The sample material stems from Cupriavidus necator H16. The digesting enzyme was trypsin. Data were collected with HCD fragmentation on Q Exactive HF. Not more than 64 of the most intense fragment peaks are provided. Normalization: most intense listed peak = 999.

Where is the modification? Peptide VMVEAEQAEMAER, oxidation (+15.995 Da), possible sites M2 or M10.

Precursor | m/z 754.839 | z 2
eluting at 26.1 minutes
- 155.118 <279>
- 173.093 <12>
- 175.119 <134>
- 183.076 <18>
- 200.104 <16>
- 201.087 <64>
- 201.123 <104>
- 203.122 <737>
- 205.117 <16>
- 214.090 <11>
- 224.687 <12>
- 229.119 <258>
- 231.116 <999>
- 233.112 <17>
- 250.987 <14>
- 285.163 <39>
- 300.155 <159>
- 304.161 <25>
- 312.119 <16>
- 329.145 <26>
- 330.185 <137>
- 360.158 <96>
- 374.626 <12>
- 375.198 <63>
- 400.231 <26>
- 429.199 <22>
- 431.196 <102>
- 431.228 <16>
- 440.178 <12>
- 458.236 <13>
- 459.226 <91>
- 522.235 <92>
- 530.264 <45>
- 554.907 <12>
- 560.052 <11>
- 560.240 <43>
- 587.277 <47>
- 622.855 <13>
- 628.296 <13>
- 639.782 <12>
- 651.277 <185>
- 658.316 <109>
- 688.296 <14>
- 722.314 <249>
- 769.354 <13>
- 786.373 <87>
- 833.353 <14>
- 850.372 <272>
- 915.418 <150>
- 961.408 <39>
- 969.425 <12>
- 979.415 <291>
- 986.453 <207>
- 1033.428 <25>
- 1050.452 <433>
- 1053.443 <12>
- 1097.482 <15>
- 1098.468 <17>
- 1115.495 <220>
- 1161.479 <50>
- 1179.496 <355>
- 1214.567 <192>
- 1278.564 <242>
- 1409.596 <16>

b2 at 231.116, y9 at 1050.452 and y10 at 1179.496 can be matched with the modification on M10, but not with it on M2. Site assignment: M10 (VMVEAEQAEM[+15.9949]AER).

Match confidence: 99%
Assignments:
m/z 175.119: y1 +R
m/z 304.161: y2 +E
m/z 375.198: y3 +A
m/z 522.235: y4 +M[+15.9949]
m/z 651.277: y5 +E
m/z 722.314: y6 +A
m/z 850.372: y7 +Q
m/z 979.415: y8 +E
m/z 1050.452: y9 +A
m/z 1179.496: y10 +E
m/z 1278.564: y11 +V
m/z 639.782: y11++
m/z 1409.596: y12 +M
m/z 231.116: b2 +VM
m/z 330.185: b3 +V
m/z 459.226: b4 +E
m/z 530.264: b5 +A
m/z 458.236: y4-CH4SO
m/z 587.277: y5-CH4SO
m/z 658.316: y6-CH4SO
m/z 786.373: y7-CH4SO
m/z 833.353: y7-NH3
m/z 915.418: y8-CH4SO
m/z 961.408: y8-H2O
m/z 986.453: y9-CH4SO
m/z 1033.428: y9-NH3
m/z 1115.495: y10-CH4SO
m/z 1161.479: y10-H2O
m/z 1214.567: y11-CH4SO
m/z 769.354: b7-H2O
m/z 969.425: b9-H2O
m/z 203.122: a2
m/z 173.093: int EA-CO
m/z 183.076: int EA-H2O
m/z 200.104: int QA
m/z 201.087: int EA
m/z 201.123: int VE-CO
m/z 229.119: int VE
m/z 300.155: int VEA
m/z 329.145: int AEQ
m/z 360.158: int MVE
m/z 429.199: int VEAE
m/z 431.196: int MVEA